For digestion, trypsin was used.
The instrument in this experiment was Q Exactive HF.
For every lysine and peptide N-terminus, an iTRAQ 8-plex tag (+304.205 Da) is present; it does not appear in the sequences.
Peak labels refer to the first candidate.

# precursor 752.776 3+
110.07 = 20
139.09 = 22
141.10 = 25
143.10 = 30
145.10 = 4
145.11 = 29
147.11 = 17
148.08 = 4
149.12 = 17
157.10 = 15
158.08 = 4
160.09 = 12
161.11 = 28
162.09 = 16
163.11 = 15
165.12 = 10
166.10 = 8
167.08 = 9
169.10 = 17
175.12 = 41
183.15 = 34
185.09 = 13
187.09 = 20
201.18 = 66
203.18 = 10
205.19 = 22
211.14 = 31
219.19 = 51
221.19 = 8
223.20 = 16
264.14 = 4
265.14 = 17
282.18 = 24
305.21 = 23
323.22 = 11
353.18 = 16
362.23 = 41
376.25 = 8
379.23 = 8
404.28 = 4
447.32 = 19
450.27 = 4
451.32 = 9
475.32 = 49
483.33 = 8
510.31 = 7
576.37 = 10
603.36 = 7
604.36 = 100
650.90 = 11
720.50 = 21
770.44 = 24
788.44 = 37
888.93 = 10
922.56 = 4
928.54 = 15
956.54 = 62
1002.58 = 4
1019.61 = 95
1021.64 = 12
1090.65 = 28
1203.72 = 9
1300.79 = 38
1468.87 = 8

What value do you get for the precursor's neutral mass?
Result 2255.306 Da; calc: (m/z − 1.00728) × 3.

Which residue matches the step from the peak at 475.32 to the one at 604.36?
gap=129.04; residue=glutamate (E); residue mass=129.04

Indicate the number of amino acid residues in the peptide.
16 residues.

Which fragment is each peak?
175.12 (y(1) +R) | 720.50 (y(3) +IK) | 922.56 (y(5) +SD) | 1019.61 (y(6) +P) | 510.31 (y(6)²⁺) | 1090.65 (y(7) +A) | 1203.72 (y(8) +L) | 1300.79 (y(9) +P) | 650.90 (y(9)²⁺) | 1468.87 (y(11) +PA) | 362.23 (b(1) +G) | 475.32 (b(2) +I) | 604.36 (b(3) +E) | 788.44 (b(5) +PS) | 956.54 (b(7) +PA) | 1002.58 (y(6)-NH3) | 770.44 (b(5)-H2O) | 447.32 (a(2)) | 576.37 (a(3)) | 928.54 (a(7)) | 141.10 (PA-CO internal) | 157.10 (PS-CO internal) | 167.08 (PS-H2O internal) | 169.10 (PA internal) | 183.15 (PL-CO internal) | 185.09 (PS internal) | 211.14 (PL internal) | 282.18 (APL internal) | 353.18 (PSPA internal) | 379.23 (PAPL internal) | 450.27 (PAPLA internal) | 305.21 (cleaved tag)

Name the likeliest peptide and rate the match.
GIEPSPAPLAPSDIKR
Reliability: 99%

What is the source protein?
Ubiquitin recognition factor in ER-associated degradation protein 1 (A0A3Q1GTM7), residues 243 to 258 (other genes whose proteins hold it: 1).

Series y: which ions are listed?
y1, y3, y5, y6, y7, y8, y9 and y11.

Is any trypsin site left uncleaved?
The peptide has 1, after K15.

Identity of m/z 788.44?
The ion b(5) accounts for m/z 788.44: the first 5 residues (GIEPS), charge 1+.